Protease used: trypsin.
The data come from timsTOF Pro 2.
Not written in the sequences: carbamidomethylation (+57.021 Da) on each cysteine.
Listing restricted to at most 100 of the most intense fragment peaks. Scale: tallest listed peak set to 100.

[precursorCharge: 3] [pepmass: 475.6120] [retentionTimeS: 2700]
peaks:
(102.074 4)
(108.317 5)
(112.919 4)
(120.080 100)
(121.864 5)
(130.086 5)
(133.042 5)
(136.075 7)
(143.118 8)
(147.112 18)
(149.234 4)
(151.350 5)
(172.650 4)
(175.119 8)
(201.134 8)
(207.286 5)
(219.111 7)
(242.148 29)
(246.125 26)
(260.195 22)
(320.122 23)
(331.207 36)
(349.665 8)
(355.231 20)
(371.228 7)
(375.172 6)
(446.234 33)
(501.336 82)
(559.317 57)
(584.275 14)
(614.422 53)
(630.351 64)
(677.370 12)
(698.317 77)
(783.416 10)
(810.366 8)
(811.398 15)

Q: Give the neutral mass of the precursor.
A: The value is 1423.814 Da, the product of (m/z − 1.00728) and 3.

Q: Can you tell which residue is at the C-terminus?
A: K, that is, lysine.

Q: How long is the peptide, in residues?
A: Number of residues: 12.

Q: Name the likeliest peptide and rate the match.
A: SDRPQNLILQIK
Reliability: very strong, 99%
Also possible: none in contention

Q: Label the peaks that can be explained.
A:
130.086: y1-NH3
147.112: y1
260.195: y2
349.665: b6^2
355.231: internal-ILQ
371.228: y3-NH3
501.336: y4
584.275: b5
614.422: y5
698.317: b6
811.398: b7

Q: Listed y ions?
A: y1, y2, y4 and y5.

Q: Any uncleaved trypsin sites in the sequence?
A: The peptide contains none.

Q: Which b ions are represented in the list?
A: b5, b6 and b7.

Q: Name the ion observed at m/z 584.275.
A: Identity of m/z 584.275: b5 - the first 5 residues (SDRPQ), charge 1+.